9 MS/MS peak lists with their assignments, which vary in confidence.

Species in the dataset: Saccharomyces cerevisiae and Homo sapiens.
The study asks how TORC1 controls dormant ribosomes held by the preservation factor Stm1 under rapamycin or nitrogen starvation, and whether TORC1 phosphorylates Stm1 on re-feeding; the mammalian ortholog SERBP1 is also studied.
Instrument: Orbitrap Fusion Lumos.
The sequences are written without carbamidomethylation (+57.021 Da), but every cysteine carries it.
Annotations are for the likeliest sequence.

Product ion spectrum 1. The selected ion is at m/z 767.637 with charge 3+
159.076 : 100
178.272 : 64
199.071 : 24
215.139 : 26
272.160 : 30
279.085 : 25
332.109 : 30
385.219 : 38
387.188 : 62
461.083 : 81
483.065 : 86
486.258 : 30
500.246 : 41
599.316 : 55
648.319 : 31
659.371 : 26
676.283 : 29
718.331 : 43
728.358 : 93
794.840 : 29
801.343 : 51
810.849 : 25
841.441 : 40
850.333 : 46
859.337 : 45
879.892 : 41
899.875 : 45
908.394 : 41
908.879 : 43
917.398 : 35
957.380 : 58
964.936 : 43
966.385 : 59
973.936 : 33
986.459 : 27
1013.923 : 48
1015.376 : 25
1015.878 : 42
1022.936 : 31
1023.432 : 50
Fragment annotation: none made
Matches: unidentified
Neutral mass: 2299.889 Da

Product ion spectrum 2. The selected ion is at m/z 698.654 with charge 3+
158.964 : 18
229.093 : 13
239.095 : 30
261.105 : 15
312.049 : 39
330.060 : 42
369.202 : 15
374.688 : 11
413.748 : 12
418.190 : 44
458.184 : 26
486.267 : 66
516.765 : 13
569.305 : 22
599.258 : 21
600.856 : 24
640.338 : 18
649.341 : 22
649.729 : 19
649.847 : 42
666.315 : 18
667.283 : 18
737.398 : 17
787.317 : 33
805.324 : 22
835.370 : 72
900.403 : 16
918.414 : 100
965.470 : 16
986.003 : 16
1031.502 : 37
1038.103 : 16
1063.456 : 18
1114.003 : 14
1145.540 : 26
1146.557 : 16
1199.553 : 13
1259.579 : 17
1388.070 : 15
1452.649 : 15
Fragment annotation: none made
Matches: unassigned
Neutral mass: 2092.940 Da

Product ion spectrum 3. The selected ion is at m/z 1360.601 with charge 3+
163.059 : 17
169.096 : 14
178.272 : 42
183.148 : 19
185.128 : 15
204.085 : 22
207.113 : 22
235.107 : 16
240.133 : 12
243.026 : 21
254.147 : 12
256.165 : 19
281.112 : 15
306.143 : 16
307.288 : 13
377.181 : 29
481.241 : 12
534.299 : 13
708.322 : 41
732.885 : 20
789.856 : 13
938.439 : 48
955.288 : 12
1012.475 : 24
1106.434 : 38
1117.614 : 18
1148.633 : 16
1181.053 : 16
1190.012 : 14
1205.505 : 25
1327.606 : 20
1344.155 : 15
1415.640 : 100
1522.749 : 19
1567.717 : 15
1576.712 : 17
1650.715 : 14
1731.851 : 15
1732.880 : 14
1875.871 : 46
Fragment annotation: none made
Matches: unassigned
Neutral mass: 4078.781 Da

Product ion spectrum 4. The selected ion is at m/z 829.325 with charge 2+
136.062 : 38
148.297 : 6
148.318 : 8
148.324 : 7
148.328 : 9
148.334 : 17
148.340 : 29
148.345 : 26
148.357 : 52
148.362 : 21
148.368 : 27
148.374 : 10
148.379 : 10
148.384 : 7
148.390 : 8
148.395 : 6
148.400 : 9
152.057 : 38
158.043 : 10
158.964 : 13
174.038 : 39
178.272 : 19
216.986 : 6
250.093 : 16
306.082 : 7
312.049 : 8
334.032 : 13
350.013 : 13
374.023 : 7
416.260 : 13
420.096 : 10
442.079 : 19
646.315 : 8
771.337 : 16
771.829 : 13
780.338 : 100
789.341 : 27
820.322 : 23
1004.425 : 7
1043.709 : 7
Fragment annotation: none made
Matches: unassigned
Neutral mass: 1656.635 Da

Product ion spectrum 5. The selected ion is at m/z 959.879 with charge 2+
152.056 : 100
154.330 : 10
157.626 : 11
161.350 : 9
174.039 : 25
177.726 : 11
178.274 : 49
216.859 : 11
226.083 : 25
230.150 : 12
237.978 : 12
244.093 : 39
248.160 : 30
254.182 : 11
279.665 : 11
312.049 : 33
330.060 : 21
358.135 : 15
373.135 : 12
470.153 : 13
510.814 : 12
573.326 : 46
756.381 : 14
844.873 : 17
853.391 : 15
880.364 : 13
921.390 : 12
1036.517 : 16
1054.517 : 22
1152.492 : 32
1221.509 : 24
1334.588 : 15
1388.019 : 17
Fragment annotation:
248.160  y2 +TK
573.326  y5 +PDL
1152.492  y10
244.093  b2 +[+42.0106]-SN
373.135  b3 +E
230.150  y2-H2O
756.381  y7-H3PO4
1054.517  y10-H3PO4
1221.509  y11-H3PO4
1334.588  y12-H3PO4
226.083  b2-H2O
470.153  b4-NH3
358.135  internal NEN
Matches: {"[+42.0106]-SNENLS[+79.9663]PNSS[+79.9663]NPDLTK": "75%", "[+42.0106]-SNENLS[+79.9663]PNS[+79.9663]SNPDLTK": "25%"}
Positional isomers that this scan does not fully resolve.
Neutral mass: 1917.743 Da

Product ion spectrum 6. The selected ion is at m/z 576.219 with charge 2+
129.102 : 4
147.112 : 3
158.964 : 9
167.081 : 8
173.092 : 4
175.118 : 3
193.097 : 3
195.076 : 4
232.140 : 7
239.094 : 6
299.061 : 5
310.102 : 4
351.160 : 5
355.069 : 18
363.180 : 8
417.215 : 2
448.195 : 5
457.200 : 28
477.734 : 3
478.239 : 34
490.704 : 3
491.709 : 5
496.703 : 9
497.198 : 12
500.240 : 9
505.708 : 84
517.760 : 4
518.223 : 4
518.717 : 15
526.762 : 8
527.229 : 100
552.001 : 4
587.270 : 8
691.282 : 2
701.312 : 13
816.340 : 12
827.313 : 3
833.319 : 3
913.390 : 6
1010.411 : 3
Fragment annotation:
175.118  y1 +R
232.140  y2 +G
363.180  y3 +M
500.240  y4 +H
587.270  y5 +S
701.312  y6 +N
351.160  y6^2
816.340  y7 +D
913.390  y8 +P
457.200  y8^2
448.195  y8-H2O^2
491.709  y9-H3PO4^2
691.282  b7-H3PO4
527.229  precursor-H3PO4^2
Matches: {"AS[+79.9663]PDNSHMGR": "99%"}
Share of listed intensity explained: 45%
Neutral mass: 1150.423 Da
Order not shown by the fragments: A1-S2

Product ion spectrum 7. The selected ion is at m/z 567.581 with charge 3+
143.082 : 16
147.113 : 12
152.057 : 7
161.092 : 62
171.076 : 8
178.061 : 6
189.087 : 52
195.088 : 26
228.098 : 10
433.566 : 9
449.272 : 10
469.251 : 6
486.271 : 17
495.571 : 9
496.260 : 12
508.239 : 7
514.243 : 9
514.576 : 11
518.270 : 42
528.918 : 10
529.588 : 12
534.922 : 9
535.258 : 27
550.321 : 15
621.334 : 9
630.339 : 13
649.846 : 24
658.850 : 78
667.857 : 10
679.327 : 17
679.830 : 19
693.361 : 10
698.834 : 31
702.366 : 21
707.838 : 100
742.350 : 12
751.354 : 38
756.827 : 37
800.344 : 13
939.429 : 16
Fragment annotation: none made
Matches: unidentified
Neutral mass: 1699.721 Da

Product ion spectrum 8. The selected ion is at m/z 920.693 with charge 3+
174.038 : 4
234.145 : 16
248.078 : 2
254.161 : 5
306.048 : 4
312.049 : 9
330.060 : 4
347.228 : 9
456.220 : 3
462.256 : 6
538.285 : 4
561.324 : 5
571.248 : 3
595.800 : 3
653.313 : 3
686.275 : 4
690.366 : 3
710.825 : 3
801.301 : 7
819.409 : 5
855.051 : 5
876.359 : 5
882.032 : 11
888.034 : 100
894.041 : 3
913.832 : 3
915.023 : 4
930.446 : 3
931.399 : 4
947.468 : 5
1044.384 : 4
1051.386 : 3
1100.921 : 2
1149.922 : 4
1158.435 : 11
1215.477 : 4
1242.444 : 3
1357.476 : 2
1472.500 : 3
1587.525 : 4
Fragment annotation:
234.145  y2 +SK
347.228  y3 +I
462.256  y4 +D
561.324  y5 +V
690.366  y6 +E
819.409  y7 +E
947.468  y8 +Q
538.285  y9^2 +K
595.800  y10^2 +D
653.313  y11^2 +D
710.825  y12^2 +D
254.161  b2 +RP
456.220  b4 +SD
571.248  b5 +D
686.275  b6 +D
801.301  b7 +D
1044.384  b9 +NE
930.446  y8-NH3
931.399  y16-H3PO4^2
1242.444  b11-H3PO4
1357.476  b12-H3PO4
1472.500  b13-H3PO4
1587.525  b14-H3PO4
1051.386  b18-H3PO4^2
1100.921  b19-H3PO4^2
1158.435  b20-H3PO4^2
888.034  precursor-H3PO4^3
915.023  precursor-NH3^3
Matches: {"RPSDDDDNES[+79.9663]EDDDKQEEVDISK": "99%"}
Share of listed intensity explained: 80%
Neutral mass: 2759.057 Da
Order not shown by the fragments: R1-P2, S3-D4, N8-E9, S10-E11, S22-K23

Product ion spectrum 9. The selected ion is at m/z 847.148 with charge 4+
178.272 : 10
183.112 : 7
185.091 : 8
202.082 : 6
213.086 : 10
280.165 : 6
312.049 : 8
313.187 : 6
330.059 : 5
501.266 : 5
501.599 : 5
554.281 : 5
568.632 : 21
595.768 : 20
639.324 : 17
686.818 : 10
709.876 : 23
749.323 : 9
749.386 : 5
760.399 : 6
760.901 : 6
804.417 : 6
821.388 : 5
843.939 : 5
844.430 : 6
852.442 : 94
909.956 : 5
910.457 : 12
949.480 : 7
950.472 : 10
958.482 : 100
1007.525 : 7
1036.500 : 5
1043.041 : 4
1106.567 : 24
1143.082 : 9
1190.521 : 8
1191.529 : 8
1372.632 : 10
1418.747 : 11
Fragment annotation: none made
Matches: no peptide assigned
Neutral mass: 3384.563 Da